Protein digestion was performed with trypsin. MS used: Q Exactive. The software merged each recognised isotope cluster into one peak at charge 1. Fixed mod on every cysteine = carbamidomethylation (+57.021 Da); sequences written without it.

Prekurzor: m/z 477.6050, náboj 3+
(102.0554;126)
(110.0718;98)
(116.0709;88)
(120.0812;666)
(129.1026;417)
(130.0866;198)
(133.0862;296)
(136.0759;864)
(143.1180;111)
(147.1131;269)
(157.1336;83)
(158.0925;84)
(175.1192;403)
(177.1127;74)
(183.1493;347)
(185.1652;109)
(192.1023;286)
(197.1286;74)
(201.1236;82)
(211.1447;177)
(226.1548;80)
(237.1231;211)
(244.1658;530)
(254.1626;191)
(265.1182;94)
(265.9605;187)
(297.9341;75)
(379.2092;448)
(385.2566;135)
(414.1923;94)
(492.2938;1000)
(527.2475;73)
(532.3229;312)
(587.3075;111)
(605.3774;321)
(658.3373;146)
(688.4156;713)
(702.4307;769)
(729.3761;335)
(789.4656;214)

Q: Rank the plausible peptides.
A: SKLEEAAPIIGFR (0.98)

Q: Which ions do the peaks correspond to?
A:
175.1192  y1
379.2092  y3
492.2938  y4
605.3774  y5
702.4307  y6
587.3075  b5
658.3373  b6
729.3761  b7
158.0925  y1-NH3
102.0554  E immonium
120.0812  F immonium

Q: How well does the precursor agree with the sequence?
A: The expected m/z is 477.6049, making the error +0.2 ppm.